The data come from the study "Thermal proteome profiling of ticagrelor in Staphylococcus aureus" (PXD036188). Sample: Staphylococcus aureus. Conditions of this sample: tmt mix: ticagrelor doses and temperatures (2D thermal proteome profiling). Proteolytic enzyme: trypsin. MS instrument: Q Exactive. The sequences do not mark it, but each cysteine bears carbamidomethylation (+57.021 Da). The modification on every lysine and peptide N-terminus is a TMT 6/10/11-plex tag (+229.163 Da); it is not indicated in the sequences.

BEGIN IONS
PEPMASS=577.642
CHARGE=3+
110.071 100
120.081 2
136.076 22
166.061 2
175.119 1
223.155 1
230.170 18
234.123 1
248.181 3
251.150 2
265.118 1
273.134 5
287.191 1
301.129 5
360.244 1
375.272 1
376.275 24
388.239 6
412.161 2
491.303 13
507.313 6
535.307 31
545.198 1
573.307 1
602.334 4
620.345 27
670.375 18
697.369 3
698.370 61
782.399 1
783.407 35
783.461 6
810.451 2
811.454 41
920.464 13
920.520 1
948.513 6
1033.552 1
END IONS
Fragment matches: 376.275 (y(1) +K), 491.303 (y(2) +D), 620.345 (y(3) +E), 783.407 (y(4) +Y), 920.464 (y(5) +H), 1033.552 (y(6) +L), 287.191 (b(1) +G), 388.239 (b(2) +T), 535.307 (b(3) +F), 698.370 (b(4) +Y), 811.454 (b(5) +L), 948.513 (b(6) +H), 602.334 (y(3)-H2O), 360.244 (a(2)), 507.313 (a(3)), 670.375 (a(4)), 783.461 (a(5)), 920.520 (a(6)), 223.155 (internal LH-CO), 251.150 (internal LH), 273.134 (internal HY-CO), 301.129 (internal HY), 545.198 (internal HYED), 110.071 (imm H), 120.081 (imm F), 136.076 (imm Y), 230.170 (whole tag)
Rank 1: GTFYLHYEDK
Posterior probability: 0.99
Monoisotopic mass: 1729.9081 Da
Explained intensity: 96%
Backbone bonds with an ion: 9 of 9
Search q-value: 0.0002